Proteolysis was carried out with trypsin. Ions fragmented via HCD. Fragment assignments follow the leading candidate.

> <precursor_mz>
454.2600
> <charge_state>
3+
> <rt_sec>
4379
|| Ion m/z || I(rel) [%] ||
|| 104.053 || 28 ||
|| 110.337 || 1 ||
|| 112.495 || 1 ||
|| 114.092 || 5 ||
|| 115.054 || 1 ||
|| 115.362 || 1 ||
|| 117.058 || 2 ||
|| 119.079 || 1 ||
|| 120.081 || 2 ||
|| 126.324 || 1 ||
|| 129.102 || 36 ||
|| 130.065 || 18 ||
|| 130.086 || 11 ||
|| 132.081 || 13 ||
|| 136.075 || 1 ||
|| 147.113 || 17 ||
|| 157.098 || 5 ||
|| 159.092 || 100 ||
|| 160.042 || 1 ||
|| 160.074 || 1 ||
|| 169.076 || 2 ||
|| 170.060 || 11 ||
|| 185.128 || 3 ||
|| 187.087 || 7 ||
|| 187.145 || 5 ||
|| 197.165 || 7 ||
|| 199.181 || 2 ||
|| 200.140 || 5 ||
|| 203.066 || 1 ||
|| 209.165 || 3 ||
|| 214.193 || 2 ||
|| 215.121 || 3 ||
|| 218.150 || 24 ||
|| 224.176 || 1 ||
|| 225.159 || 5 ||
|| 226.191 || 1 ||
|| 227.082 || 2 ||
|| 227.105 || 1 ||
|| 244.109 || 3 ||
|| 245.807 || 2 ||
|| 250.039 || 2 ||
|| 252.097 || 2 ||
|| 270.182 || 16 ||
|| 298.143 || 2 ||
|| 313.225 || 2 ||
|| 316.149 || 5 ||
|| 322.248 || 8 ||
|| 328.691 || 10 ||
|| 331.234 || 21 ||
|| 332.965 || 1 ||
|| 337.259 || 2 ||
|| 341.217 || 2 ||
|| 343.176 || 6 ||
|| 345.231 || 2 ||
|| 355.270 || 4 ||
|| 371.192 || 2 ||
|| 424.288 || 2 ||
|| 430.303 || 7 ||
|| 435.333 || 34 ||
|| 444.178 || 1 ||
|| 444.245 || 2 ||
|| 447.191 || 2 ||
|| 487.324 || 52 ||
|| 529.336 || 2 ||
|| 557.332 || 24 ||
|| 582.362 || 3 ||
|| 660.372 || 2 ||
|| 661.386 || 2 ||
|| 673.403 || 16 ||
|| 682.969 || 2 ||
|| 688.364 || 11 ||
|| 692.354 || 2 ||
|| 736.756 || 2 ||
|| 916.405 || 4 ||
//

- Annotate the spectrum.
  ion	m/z
y1 +K	147.113
y2 +A	218.150
y3 +L	331.234
y4 +V	430.303
y5 +G	487.324
y6 +W	673.403
b3 +KII	355.270
b5 +SD	557.332
b6 +M	688.364
y1-H2O	129.102
y1-NH3	130.086
y2-H2O	200.140
y3-H2O	313.225
y6-NH3^2	328.691
b2-H2O	224.176
b2-NH3	225.159
b3-H2O	337.259
b4-H2O	424.288
a2	214.193
a5	529.336
a6	660.372
int(GV)	157.098
int(LA)	185.128
int(SD)	203.066
int(WG)	244.109
int(GVL)	270.182
int(ISD)	316.149
int(GVLA)	341.217
int(WGV)	343.176
int(ISDM)	447.191
imm. M	104.053
imm. W	159.092

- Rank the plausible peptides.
  KIISDMWGVLAK - almost certain, 99%